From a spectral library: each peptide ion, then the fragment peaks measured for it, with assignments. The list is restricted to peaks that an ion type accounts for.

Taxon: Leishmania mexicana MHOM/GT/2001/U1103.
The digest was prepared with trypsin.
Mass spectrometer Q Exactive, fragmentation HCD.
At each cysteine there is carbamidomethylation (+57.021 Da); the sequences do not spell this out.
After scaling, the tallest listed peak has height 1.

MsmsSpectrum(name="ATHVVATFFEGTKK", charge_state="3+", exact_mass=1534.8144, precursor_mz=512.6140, mzs=np.array([212.139, 221.128, 230.149, 239.113, 249.123, 275.208, 277.118, 292.141, 310.151, 381.225, 409.220, 415.268, 433.277, 508.288, 544.309, 562.320, 579.325, 662.363, 680.371, 709.389, 856.455]), intensities=np.array([0.150, 0.171, 0.209, 0.166, 0.299, 0.287, 0.236, 0.211, 1.000, 0.233, 0.755, 0.190, 0.512, 0.630, 0.326, 0.509, 0.360, 0.457, 0.243, 0.648, 0.151]), ion=["internal TK-18", "internal TF-28", "internal TK", "internal TH", "internal TF", "y2", "internal FE", "b3-18", "b3", "a4", "b4", "y4-18", "y4", "b5", "y5-18", "y5", "b6", "b7-18", "b7", "y6", "y7"])
Match confidence: confident

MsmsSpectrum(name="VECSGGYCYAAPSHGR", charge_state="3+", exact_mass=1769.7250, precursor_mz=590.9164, mzs=np.array([201.123, 229.118, 232.140, 369.198, 456.230, 536.258, 553.284, 624.320, 695.359, 858.420, 1018.456]), intensities=np.array([0.354, 0.123, 0.094, 0.094, 0.142, 0.109, 1.000, 0.467, 0.471, 0.317, 0.263]), ion=["a2", "b2", "y2", "y3", "y4", "y5-17", "y5", "y6", "y7", "y8", "y9"])
Match confidence: confident

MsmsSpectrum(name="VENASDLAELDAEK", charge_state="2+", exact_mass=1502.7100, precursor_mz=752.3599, mzs=np.array([186.088, 201.087, 201.123, 226.082, 229.118, 244.092, 258.145, 276.155, 300.155, 316.150, 343.161, 347.193, 387.190, 388.145, 429.197, 462.219, 575.302, 686.334, 704.345, 775.382, 888.463, 1003.499, 1090.529, 1161.566, 1275.612]), intensities=np.array([0.244, 0.210, 1.000, 0.197, 0.894, 0.229, 0.199, 0.192, 0.075, 0.080, 0.505, 0.469, 0.149, 0.083, 0.250, 0.497, 0.580, 0.151, 0.474, 0.640, 0.380, 0.373, 0.602, 0.246, 0.282]), ion=["internal NA", "internal AE", "a2", "internal EN-18", "b2", "internal EN", "y2-18", "y2", "internal DLA", "internal SDL", "b3", "y3", "internal ASDL", "internal NASD", "internal DLAE", "y4", "y5", "y6-18", "y6", "y7", "y8", "y9", "y10", "y11", "y12"])
Match confidence: confident

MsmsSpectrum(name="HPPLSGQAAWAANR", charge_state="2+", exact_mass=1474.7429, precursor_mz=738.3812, mzs=np.array([183.149, 211.145, 235.119, 314.161, 344.156, 360.199, 431.235, 617.319, 621.320, 669.847, 688.350, 729.372, 759.388, 887.457, 944.471, 1031.501, 1144.584, 1241.640, 1338.702]), intensities=np.array([0.210, 0.098, 0.726, 0.470, 0.097, 0.058, 0.092, 0.123, 0.160, 0.573, 0.173, 0.336, 0.196, 0.418, 0.260, 0.648, 0.461, 1.000, 0.208]), ion=["internal PL-28", "internal PL", "b2", "b3-18", "internal SGQA", "y3", "y4", "y5", "y12(2+)", "y13(2+)", "y6", "prec-18(2+)", "y7", "y8", "y9", "y10", "y11", "y12", "y13"])
Match confidence: confident

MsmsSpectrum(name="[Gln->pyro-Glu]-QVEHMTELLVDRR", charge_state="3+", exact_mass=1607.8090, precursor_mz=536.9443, mzs=np.array([183.113, 231.098, 249.098, 267.109, 269.105, 313.209, 314.192, 331.220, 344.180, 362.138, 386.247, 423.897, 429.218, 449.213, 477.209, 501.290, 528.290, 566.810, 608.246, 635.340, 641.371, 754.463, 838.343, 951.417]), intensities=np.array([0.937, 0.323, 0.553, 0.399, 0.360, 0.252, 0.502, 0.914, 0.248, 0.228, 0.346, 0.267, 0.250, 0.766, 1.000, 0.564, 0.577, 0.953, 0.247, 0.292, 0.457, 0.314, 0.401, 0.251]), ion=["a2", "internal TE", "internal EH-18", "internal EH", "internal HM", "y2-18", "y2-17", "y2", "internal TEL", "internal MTE", "y6(2+)", "y10(3+)", "y3-17", "a4", "b4", "y8(2+)", "y4-17", "y9(2+)", "b5", "y10(2+)", "y5-17", "y6-17", "b7", "b8"])
Match confidence: confident